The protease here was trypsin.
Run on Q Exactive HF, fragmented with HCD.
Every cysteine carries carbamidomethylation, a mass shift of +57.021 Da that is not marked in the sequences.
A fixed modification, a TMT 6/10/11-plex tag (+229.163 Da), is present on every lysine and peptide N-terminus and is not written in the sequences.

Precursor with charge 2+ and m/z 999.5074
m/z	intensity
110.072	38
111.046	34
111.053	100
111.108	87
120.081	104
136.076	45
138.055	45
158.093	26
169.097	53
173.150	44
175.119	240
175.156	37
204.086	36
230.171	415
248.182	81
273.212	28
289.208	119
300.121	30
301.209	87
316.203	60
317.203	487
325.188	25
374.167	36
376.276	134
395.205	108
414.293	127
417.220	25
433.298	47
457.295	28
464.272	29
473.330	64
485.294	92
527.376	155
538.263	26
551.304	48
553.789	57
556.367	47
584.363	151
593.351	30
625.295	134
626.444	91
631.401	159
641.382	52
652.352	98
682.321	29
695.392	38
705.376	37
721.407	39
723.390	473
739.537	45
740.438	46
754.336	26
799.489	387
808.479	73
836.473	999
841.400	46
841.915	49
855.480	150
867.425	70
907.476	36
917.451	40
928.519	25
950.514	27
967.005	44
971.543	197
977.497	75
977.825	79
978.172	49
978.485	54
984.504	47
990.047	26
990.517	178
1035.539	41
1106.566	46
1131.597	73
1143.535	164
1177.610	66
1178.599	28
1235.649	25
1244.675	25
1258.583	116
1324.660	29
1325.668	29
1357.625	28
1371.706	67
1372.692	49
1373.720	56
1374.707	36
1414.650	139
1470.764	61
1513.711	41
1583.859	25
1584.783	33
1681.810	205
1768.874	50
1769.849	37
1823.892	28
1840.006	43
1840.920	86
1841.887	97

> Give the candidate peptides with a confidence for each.
1. SPAVGVDFELESFSER (very high)

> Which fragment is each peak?
  175.119 y1
  538.263 y4
  625.295 y5
  754.336 y6
  867.425 y7
  1143.535 y9
  1357.625 y11
  1414.650 y12
  1513.711 y13
  1681.810 y15
  841.400 y15++
  317.203 b1
  485.294 b3
  584.363 b4
  641.382 b5
  855.480 b7
  1131.597 b9
  1244.675 b10
  1373.720 b11
  1823.892 b15
  158.093 y1-NH3
  374.167 y3-NH3
  289.208 a1
  457.295 a3
  556.367 a4
  325.188 internal PAVG
  120.081 imm F
  230.171 intact tag

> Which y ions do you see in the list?
y1, y4, y5, y6, y7, y9, y11, y12, y13 and y15.